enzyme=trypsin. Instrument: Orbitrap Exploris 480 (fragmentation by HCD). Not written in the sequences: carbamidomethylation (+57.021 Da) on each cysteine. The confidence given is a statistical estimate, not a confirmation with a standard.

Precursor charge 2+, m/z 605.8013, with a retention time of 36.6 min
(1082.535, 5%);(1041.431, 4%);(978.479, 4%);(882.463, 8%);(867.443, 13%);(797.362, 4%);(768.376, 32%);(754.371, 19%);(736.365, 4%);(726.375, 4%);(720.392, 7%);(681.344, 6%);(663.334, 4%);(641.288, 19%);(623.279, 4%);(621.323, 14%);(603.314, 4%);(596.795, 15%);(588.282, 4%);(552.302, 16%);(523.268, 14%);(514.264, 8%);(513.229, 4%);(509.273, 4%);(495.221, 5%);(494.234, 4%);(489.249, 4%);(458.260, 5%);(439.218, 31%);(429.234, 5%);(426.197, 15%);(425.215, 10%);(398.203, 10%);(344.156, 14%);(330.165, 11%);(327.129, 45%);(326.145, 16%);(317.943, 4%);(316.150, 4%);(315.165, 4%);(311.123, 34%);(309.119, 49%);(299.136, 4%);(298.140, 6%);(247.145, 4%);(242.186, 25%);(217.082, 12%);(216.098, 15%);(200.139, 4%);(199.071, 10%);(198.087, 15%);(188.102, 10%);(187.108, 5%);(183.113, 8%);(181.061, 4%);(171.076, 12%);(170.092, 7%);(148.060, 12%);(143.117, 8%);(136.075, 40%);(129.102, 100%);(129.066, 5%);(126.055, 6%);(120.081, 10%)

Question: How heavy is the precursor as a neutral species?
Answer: M = (m/z − 1.00728) × 2 = 1209.588 Da.

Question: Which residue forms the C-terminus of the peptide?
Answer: Glutamate (E).

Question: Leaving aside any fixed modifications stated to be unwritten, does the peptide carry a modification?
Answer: No, none.

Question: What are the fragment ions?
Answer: 148.060 y1, 311.123 y2, 439.218 y3, 552.302 y4, 681.344 y5, 768.376 y6, 867.443 y7, 1082.535 y9, 216.098 b2, 344.156 b3, 663.334 y5-H2O, 978.479 y8-NH3, 489.249 y8-H2O++, 198.087 b2-H2O, 199.071 b2-NH3, 326.145 b3-H2O, 327.129 b3-NH3, 425.215 b4-H2O, 426.197 b4-NH3, 513.229 b5-NH3, 641.288 b6-H2O, 754.371 b7-H2O, 882.463 b8-H2O, 523.268 b9-H2O++, 188.102 a2, 596.795 p-H2O++, 187.108 int VS, 217.082 int SE, 242.186 int LK, 298.140 int VSE-H2O, 315.165 int SQV, 316.150 int VSE, 330.165 int SEL, 429.234 int VSEL, 458.260 int SELK, 136.075 immonium Y

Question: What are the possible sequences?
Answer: QSQVSELKYE 99%

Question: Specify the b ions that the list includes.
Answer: b2 and b3.

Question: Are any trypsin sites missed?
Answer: 1, namely after K8.